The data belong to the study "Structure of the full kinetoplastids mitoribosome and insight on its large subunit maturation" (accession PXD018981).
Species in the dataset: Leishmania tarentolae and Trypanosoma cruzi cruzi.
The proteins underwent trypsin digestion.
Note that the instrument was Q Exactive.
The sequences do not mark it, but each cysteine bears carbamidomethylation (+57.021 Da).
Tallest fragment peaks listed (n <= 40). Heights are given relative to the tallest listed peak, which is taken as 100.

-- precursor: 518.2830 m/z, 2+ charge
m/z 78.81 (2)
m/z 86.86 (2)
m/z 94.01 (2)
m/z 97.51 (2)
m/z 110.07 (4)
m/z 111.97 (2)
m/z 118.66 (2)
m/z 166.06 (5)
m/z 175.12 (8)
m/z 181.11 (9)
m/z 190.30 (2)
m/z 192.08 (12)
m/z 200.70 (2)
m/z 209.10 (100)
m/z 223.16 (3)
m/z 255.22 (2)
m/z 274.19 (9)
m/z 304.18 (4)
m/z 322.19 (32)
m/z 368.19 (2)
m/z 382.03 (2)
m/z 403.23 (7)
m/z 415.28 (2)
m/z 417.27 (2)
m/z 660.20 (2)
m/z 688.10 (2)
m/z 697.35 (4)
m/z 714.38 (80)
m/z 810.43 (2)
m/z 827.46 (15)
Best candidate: AHIPVDEVR
Conf.: 99%
PTMs: none
Elemental formula: C45H74N14O14
Error: +0.5 ppm
Matched intensity: 85%
Cleavages seen: 5 of 8
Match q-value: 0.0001
Observed mass: 1034.551 Da
Peaks accounted for:
175.12 y1
274.19 y2
403.23 y3
714.38 y6
827.46 y7
209.10 b2
322.19 b3
697.35 y6-NH3
810.43 y7-NH3
304.18 b3-H2O
181.11 a2
110.07 immonium H